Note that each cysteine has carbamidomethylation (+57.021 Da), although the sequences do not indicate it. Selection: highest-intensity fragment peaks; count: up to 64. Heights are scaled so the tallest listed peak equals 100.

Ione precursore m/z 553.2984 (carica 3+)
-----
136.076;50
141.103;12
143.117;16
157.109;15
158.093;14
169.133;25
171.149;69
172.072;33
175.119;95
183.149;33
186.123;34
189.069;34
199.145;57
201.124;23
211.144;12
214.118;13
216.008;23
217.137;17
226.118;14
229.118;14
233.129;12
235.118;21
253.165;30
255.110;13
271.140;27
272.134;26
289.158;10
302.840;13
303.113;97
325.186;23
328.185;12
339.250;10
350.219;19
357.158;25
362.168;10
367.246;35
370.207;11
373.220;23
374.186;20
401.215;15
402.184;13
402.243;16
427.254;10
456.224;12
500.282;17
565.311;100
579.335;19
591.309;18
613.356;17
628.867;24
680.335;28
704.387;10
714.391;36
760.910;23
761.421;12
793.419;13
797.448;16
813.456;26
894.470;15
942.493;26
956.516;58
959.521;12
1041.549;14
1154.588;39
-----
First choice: HPLRPYTLDYINR (prob. 0.99)
Modified residues: none | Elemental formula: C76H116N22O20 | Theoretical neutral mass: 1656.8736 Da | Precursor mass error: -0.2 ppm | Matched intensity: 31% | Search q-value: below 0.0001 | Order not shown by the fragments: L3-R4, P5-Y6
Peak labels: 565.311: y_4, 175.119: y_1, 136.076: immonium Y, 1154.588: y_9, 367.246: int(PLR), 680.335: y_5, 272.134: y_2-NH3, 760.910: y_12^2, 235.118: b_2, 402.243: y_3, 157.109: y_1-H2O, 894.470: y_7, 158.093: y_1-NH3, 793.419: y_6, 362.168: int(PYT), 289.158: y_2

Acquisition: The study covers Candida albicans and Proteus mirabilis HI4320. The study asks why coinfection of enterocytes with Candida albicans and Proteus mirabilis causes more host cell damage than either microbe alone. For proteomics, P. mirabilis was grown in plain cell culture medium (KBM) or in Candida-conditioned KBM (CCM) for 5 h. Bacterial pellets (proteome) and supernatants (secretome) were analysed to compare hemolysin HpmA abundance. The sample: strain: HI4320; medium: KBM cell culture medium; treatment: none (unconditioned medium); time: 5 h. Protein digestion was performed with trypsin. Measurements were performed with Q Exactive HF as the instrument.